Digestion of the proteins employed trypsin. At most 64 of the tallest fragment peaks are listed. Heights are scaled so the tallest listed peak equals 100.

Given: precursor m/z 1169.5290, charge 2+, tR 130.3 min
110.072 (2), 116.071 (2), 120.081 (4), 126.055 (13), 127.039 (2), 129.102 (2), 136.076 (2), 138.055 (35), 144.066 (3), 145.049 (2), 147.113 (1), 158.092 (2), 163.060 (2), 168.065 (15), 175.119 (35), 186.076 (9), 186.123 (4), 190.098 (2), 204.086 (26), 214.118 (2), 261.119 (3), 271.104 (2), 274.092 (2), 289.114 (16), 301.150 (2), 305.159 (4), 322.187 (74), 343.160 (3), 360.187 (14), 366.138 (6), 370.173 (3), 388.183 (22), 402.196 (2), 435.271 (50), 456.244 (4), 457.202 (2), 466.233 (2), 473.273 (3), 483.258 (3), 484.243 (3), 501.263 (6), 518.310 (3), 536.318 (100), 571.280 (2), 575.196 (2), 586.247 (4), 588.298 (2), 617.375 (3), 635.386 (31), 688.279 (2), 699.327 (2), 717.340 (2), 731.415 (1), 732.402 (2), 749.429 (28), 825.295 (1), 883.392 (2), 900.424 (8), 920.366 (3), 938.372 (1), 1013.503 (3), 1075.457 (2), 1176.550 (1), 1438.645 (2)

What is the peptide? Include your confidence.
SSNVLSEDQDSYLC[Trioxidation]NVTLFR [0.90]

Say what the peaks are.
y4 = 536.32; y2 = 322.19; y3 = 435.27; y1 = 175.12; y5 = 635.39; y6 = 749.43; b4 = 388.18; b3 = 289.11; a4 = 360.19; y7 = 900.42; b5 = 501.26; internal-NV-CO = 186.12; y2-NH3 = 305.16; imm. F = 120.08; a5 = 473.27; b5-NH3 = 484.24; b5-H2O = 483.26; y4-H2O = 518.31; b4-H2O = 370.17; a3 = 261.12; y8 = 1013.50; y5-H2O = 617.38; internal-SNV = 301.15; y1-NH3 = 158.09; b6 = 588.30; y7-NH3 = 883.39; b3-H2O = 271.10; b7-H2O = 699.33; b10 = 1075.46; imm. Y = 136.08; internal-NV = 214.12; y6-NH3 = 732.40; b7 = 717.34; y6-H2O = 731.42

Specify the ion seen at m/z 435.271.
The ion observed at m/z 435.271 is y3. It represents the last 3 residues (LFR), charge 1+.

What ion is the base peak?
At m/z 536.318: y4, corresponding to the last 4 residues (TLFR), charge 1+.

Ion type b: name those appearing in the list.
b3, b4, b5, b6, b7 and b10.

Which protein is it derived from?
V-type proton ATPase subunit C 1 (Atp6v1c1, Q9Z1G3), residues 212 to 231.